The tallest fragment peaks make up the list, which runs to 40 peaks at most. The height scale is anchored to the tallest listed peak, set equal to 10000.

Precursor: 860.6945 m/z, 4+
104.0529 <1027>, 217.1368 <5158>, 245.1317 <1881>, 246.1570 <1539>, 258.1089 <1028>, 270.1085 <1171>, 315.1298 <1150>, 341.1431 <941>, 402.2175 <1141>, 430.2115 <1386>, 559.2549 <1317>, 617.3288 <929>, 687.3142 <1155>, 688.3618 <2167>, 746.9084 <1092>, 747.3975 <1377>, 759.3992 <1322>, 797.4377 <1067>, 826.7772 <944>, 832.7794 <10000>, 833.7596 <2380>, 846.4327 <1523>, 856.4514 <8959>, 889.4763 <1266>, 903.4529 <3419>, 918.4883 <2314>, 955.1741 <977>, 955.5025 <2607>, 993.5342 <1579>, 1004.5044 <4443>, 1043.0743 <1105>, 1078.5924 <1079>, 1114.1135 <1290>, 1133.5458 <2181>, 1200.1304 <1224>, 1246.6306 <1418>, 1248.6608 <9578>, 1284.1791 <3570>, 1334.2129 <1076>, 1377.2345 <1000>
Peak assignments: 246.1570 y2 +AR; 617.3288 y5 +ELE; 688.3618 y6 +A; 759.3992 y7 +A; 846.4327 y8 +S; 903.4529 y9 +G; 1004.5044 y10 +T; 1133.5458 y11 +E; 1246.6306 y12 +L; 993.5342 y19(2+); 1043.0743 y20(2+) +V; 1078.5924 y21(2+) +A; 1114.1135 y22(2+) +A; 1200.1304 y24(2+) +GD; 1248.6608 y25(2+) +P; 832.7794 y25(3+); 1284.1791 y26(2+) +A; 856.4514 y26(3+); 889.4763 y27(3+) +V; 1377.2345 y28(2+) +S; 918.4883 y28(3+); 245.1317 b2 +ML; 430.2115 b5 +GGA; 559.2549 b6 +E; 687.3142 b7 +Q; 217.1368 a2; 402.2175 a5; 258.1089 internal EQ; 270.1085 internal PGD; 315.1298 internal GGAE; 104.0529 imm. M
Candidates: {"MLGGAEQSVAPGDAAVAVRDGKILETGSAAELEAR": 0.99}
Monoisotopic mass: 3438.7413 Da; Share of listed intensity explained: 86%; Precursor neutral mass: 3438.749 Da

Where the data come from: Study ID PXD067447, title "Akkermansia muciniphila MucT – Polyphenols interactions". The origin of the sample is Akkermansia muciniphila ATCC BAA-835. The sample: strain: MucT (ATCC BAA-835); material: cells; medium: basal medium; treatment: vehicle control; time: 21 h. The proteins underwent trypsin digestion. Acquisition details: instrument Orbitrap Exploris 480, fragmentation HCD.